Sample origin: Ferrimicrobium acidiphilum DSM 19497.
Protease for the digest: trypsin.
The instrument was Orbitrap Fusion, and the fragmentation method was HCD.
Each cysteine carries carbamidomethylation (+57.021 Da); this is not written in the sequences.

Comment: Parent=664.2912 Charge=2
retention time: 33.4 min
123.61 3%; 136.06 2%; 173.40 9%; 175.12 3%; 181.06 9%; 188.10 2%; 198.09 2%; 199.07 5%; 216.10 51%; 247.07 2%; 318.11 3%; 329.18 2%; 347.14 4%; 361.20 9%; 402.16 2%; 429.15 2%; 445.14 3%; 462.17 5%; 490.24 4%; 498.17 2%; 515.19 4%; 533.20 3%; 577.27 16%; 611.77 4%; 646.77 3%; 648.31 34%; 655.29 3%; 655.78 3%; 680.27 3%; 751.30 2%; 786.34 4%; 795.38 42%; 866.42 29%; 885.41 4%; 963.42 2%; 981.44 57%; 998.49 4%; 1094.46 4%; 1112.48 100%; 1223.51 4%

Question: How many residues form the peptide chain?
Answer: Residue count: 11.

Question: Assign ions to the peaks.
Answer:
- y1 +R, 175.12
- y2 +W, 361.20
- y3 +E, 490.24
- y4 +S, 577.27
- y5 +A, 648.31
- y6 +F, 795.38
- y7 +A, 866.42
- y8 +D, 981.44
- y9 +M, 1112.48
- b2 +SQ, 216.10
- b3 +M, 347.14
- b4 +D, 462.17
- b5 +A, 533.20
- b6 +F, 680.27
- y10-17, 1223.51
- y10-18^2+, 611.77
- b2-18, 198.09
- b2-17, 199.07
- b4-17, 445.14
- b5-18, 515.19
- a2, 188.10
- precursor-18^2+, 655.29
- precursor-17^2+, 655.78
- int. MD, 247.07
- int. MDA, 318.11

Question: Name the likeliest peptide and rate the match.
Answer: SQMDAFASEWR (0.99)

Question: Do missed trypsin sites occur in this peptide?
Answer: Count: 0.

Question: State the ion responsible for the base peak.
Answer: m/z 1112.48 is due to y9, that is, the last 9 residues (MDAFASEWR), charge 1+.